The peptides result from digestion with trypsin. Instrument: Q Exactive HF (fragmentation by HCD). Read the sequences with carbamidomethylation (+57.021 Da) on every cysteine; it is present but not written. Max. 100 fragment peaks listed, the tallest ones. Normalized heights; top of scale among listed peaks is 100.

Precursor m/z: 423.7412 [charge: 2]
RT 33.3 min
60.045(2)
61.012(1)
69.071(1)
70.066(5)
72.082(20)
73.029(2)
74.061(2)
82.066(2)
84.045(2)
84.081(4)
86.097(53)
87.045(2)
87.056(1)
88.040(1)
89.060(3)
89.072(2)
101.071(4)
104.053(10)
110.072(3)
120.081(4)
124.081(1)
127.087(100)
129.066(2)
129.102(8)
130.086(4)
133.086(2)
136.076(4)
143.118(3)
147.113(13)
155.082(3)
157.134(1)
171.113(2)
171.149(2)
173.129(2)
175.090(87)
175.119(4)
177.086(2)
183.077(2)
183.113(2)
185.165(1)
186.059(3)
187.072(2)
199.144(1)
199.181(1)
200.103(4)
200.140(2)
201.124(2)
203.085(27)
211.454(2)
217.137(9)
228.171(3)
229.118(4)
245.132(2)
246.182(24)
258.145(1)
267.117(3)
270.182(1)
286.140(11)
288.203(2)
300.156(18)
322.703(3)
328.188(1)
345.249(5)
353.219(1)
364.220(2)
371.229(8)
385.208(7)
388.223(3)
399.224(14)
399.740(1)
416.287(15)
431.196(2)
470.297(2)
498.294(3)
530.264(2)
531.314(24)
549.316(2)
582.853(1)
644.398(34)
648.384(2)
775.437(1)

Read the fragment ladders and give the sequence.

From precursor m/z 423.7412 and charge 2+, the neutral mass comes to 845.468 Da.

The y series goes from the C-terminus, and its starting value is water plus a proton (19.018):
y1 147.113: +128.095 = K
y2 246.182: +99.069 = V
y3 345.249: +99.067 = V
y4 416.287: +71.038 = A
y5 531.314: +115.027 = D
y6 644.398: +113.084 = L/I
y7 775.437: +131.039 = M
Taking the last y ion from MH+ leaves 71.04 = A

b series, reading in from the N-terminus, initial value a proton (1.007):
b2 203.085: +202.078 = a gap that could be A + M, or D + S, or T + T
b4 431.196: +228.111 = a gap that could be D + L/I, or E + V, or M + P

Answer: the peptide is AMIDAVVK, with calculated mass 845.468 Da. The ladders do not distinguish L from I.

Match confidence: almost certain, 99%
What each peak is: y1 147.113 | y2 246.182 | y3 345.249 | y4 416.287 | y5 531.314 | y6 644.398 | y6²⁺ 322.703 | y7 775.437 | y7²⁺ 388.223 | b2 203.085 | b4 431.196 | y1-H2O 129.102 | y1-NH3 130.086 | y2-H2O 228.171 | a2 175.090 | int AV-CO 143.118 | int AV 171.113 | int VV-CO 171.149 | int DA 187.072 | int VV 199.144 | int ID-CO 201.124 | int MI-CO 217.137 | int ID 229.118 | int MI 245.132 | int AVV 270.182 | int DAV 286.140 | int IDA 300.156 | int DAVV 385.208 | int IDAV 399.224 | Imm-V 72.082 | Imm-K-NH3 84.081 | Imm-L/I 86.097 | Imm-D 88.040 | Imm-M 104.053